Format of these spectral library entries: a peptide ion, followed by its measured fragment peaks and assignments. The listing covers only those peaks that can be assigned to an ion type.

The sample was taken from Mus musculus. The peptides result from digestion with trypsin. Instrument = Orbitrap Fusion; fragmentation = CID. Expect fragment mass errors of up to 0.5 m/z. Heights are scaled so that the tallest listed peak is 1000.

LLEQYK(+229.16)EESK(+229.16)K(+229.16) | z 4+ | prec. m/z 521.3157
-----
376.39|82 y1
411.04|364 y3^2+
479.48|332 y6^3+
503.27|295 b6^2+
533.98|330 y7^3+
540.14|445 y5^2+
567.31|66 b7^2+
576.61|405 y8^3+
619.65|1000 y9^3+
632.10|135 b8^2+
657.43|108 y10^3+
-----
ID confidence: 99%